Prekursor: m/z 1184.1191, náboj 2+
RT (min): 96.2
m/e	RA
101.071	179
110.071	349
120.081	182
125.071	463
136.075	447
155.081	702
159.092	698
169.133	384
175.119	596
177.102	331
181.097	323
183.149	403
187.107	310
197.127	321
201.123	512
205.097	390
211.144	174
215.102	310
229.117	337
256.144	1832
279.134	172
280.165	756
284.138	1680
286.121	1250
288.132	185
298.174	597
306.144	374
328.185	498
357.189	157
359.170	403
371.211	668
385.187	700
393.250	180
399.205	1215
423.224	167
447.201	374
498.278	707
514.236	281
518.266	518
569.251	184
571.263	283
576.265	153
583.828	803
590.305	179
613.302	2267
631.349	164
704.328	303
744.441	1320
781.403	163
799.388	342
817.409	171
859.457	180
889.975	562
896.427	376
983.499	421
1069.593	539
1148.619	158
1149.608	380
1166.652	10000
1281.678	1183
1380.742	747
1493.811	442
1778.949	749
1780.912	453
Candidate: GFTPWPGMIVDPPLDLLSQQR (90%)
PTMs: none | Precursor error: +6.1 ppm | Matched intensity: 76% | Backbone bonds with an ion: 12 of 20 | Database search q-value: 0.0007 | From protein: Cytokine-like nuclear factor N-PAC (Ndf, Q8T079) | Residues: 32-52 | Order not shown by the fragments: G1-F2, P4-W5, P6-I9, P13-L14, S18-Q20
What each peak is:
* 101.071 = immonium Q
* 120.081 = immonium F
* 155.081 = internal PG
* 159.092 = immonium W
* 175.119 = y1
* 177.102 = a2
* 183.149 = internal PL-CO
* 187.107 = internal VD-CO
* 201.123 = internal LS
* 205.097 = b2
* 211.144 = internal PL
* 215.102 = internal VD
* 229.117 = internal LD
* 256.144 = internal PW-CO
* 284.138 = internal PW
* 286.121 = internal PGM
* 288.132 = b3-H2O
* 306.144 = b3
* 328.185 = internal IVD
* 385.187 = b4-H2O
* 399.205 = internal PGMI
* 423.224 = internal DPPL
* 518.266 = y4
* 569.251 = internal PWPGM
* 571.263 = b5-H2O
* 583.828 = y10++
* 613.302 = internal PGMIVD
* 631.349 = y5
* 744.441 = y6
* 859.457 = y7
* 889.975 = y16++
* 1069.593 = y9
* 1166.652 = y10
* 1281.678 = y11
* 1380.742 = y12
* 1778.949 = y16

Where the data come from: The sample derives from Drosophila melanogaster. Peptides were generated by digestion with trypsin. The measurements used Q Exactive as the mass spectrometer and HCD for fragmentation.